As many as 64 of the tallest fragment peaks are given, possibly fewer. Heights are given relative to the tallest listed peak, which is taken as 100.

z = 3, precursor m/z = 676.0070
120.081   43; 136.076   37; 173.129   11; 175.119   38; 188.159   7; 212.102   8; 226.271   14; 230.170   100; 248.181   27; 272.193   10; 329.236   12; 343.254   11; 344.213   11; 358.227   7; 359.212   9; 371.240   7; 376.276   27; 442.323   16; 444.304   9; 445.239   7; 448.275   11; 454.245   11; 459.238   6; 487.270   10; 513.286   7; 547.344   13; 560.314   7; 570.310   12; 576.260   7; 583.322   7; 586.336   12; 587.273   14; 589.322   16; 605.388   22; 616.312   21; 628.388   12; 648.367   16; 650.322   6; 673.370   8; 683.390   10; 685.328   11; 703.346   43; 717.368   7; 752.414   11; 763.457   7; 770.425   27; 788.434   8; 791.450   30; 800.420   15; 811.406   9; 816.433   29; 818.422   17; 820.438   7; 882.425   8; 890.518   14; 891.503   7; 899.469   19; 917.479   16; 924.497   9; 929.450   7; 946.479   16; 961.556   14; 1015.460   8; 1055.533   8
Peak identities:
230.170 intact tag
703.346 b4+
175.119 y1+
816.433 b5+
616.312 b3+
899.469 b6-H2O+
818.422 y7-CH4SO+
946.479 y8-CH4SO+
917.479 b6+
685.328 b4-H2O+
487.270 b2+
788.434 a5+
882.425 y7+
717.368 y6-CH4SO+
371.240 y3-H2O+
358.227 b1+
650.322 y5+
Proposed peptides:
* [TMT6plex]-QEESITVQTMM[Oxidation]NTLR - very likely, 85%
* [TMT6plex]-QEESITVQTM[Oxidation]MNTLR - long shot, 15%
The fragments leave the site open.
Elemental formula: C80[13C]4H145N22[15N]O30S2
Monoisotopic mass: 2025.0074 Da
Precursor mass error: -4.0 ppm
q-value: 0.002
Protein's organism: Homo sapiens
Precursor neutral mass: 2024.999 Da
Order not shown by the fragments: V7-Q8, T9-M10, M11-L14

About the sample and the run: Derived from Homo sapiens. The sample: strain: SaOS-2; material: osteosarcoma cells; tmt mix: MST4 overexpression and empty vector control, three replicates each. Digestion of the proteins employed trypsin. The instrument in this experiment was Orbitrap Fusion; ions were fragmented by HCD.